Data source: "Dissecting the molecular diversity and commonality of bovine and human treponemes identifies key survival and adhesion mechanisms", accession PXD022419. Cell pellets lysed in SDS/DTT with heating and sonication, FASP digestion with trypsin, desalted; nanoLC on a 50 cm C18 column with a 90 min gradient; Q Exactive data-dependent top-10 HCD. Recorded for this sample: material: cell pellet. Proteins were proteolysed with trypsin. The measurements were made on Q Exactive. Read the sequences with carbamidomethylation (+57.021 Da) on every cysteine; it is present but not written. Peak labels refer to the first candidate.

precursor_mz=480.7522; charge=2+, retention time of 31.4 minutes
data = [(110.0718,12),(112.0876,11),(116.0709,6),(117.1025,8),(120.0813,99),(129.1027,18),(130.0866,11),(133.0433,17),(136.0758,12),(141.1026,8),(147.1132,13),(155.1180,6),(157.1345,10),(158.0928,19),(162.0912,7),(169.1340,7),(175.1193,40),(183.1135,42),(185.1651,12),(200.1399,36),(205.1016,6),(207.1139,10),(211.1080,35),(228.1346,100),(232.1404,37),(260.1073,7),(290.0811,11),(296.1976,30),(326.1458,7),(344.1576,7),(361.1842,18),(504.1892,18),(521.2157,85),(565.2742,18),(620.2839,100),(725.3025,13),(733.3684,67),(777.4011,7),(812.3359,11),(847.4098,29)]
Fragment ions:
m/z 175.1193: y1
m/z 232.1404: y2
m/z 361.1842: y3
m/z 521.2157: y4
m/z 620.2839: y5
m/z 733.3684: y6
m/z 847.4098: y7
m/z 228.1346: b2
m/z 158.0928: y1-NH3
m/z 344.1576: y3-NH3
m/z 504.1892: y4-NH3
m/z 211.1080: b2-NH3
m/z 200.1399: a2
m/z 260.1073: int VC
m/z 290.0811: int CE
m/z 112.0876: immonium R-NH3
m/z 133.0433: immonium C(cam)
Peptide: LNIVCEGR
Posterior probability: 99%
Modifications: only the fixed ones | Elemental formula: C39H69N13O13S | Share of listed intensity explained: 63% | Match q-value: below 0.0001 | Measured neutral mass: 959.490 Da | Residues the ladder does not order: none